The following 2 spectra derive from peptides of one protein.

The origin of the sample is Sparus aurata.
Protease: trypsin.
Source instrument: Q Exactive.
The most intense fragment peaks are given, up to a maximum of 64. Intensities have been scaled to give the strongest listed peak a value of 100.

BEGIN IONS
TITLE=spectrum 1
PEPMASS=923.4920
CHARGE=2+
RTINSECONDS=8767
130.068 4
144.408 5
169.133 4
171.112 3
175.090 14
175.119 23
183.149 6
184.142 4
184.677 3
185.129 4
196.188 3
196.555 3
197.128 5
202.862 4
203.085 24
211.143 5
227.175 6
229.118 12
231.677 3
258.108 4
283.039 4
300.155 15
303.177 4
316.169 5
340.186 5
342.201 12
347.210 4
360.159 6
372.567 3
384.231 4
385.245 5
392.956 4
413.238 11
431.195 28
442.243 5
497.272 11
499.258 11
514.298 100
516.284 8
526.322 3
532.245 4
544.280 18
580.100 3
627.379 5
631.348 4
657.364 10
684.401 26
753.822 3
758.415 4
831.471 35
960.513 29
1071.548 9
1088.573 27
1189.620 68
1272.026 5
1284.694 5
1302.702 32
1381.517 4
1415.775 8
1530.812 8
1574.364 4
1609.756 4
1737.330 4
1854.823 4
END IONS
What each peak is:
ion	m/z
y(1)	175.119
y(4)	514.298
y(5)	627.379
y(6)	684.401
y(7)	831.471
y(8)	960.513
y(9)	1088.573
y(10)	1189.620
y(11)	1302.702
y(12)	1415.775
y(13)	1530.812
b(2)	203.085
b(3)	316.169
b(4)	431.195
b(5)	544.280
b(6)	657.364
b(7)	758.415
y(4)-NH3	497.272
y(9)-NH3	1071.548
y(11)-H2O	1284.694
a(2)	175.090
a(5)	516.284
int GI	171.112
int IP-CO	183.149
int AL	185.129
int IP	211.143
int LL	227.175
int LD	229.118
int QE	258.108
int ALD	300.155
int PIE	340.186
int LDL	342.201
int ALDL	413.238
Possible identities:
- MALDLLTQEFGIPIER | 0.99

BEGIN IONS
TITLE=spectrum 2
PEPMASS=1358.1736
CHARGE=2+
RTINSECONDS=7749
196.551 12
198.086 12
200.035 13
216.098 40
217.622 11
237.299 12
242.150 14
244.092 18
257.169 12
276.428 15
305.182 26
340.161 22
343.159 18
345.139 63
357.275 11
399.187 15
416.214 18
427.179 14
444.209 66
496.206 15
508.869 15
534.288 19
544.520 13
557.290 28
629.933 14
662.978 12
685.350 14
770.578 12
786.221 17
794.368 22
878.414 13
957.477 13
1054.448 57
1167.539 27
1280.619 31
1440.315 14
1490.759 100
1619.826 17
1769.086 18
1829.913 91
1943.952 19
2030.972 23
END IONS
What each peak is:
ion	m/z
y(3)	305.182
y(6)	534.288
y(8)	794.368
y(10)	1054.448
y(11)	1167.539
y(12)	1280.619
y(14)	1490.759
y(17)	1829.913
y(18)	1943.952
y(19)	2030.972
b(2)	216.098
b(3)	345.139
b(4)	444.209
b(5)	557.290
b(6)	685.350
y(5)-NH3	416.214
b(2)-H2O	198.086
b(4)-NH3	427.179
int IQ	242.150
int NE	244.092
int PNQ	340.161
int NEV	343.159
Possible identities:
- TNEVIQSNPNQPLLIMEMETGASAK | 0.99

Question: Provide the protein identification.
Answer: Alanine--tRNA ligase (AARS, A0A671VHR4).

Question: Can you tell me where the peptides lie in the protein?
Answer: MALDLLTQEFGIPIER (125-140), TNEVIQSNPNQPLLIMEMETGASAK (853-877).

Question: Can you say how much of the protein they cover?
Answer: The peptides include 41 of the 974 residues of the protein (4%).